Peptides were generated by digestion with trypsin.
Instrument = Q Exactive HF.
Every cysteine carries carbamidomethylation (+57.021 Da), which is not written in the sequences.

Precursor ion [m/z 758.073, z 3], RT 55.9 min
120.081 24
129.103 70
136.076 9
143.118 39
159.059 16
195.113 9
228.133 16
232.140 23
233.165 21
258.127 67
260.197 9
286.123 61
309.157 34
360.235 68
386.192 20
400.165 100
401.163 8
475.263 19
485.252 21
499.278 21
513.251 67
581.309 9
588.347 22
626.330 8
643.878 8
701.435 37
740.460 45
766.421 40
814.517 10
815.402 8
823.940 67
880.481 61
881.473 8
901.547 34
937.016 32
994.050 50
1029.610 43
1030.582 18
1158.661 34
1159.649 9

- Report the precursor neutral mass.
  Taking the proton mass 1.00728 off the m/z and then multiplying by 3 gives 2271.197 Da.

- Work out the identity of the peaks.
  129.103  y1-H2O
228.133  int(NL)
258.127  a2
286.123  b2
360.235  y3
400.165  b3
475.263  y4
485.252  a4
513.251  b4
588.347  y5
626.330  b5
643.878  y12^2+
701.435  y6
766.421  y15^2+
814.517  y7
823.940  y16^2+
880.481  y17^2+
901.547  y8
937.016  y18^2+
994.050  y19^2+
1029.610  y10
1158.661  y11

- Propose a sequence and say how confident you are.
  [Delta:H(2)C(2)]-VCNLIDSGTKEGASILLDGRK [probable]

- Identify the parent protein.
  Methylmalonate-semialdehyde/malonate-semialdehyde dehydrogenase [acylating], mitochondrial (ALDH6A1, Q02252), residues 367 to 387.

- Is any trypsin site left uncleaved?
  The sequence shows 2: after K10 and R20.

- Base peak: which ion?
  m/z 400.165 is identified as b3, representing the first 3 residues (VCN), charge 1+.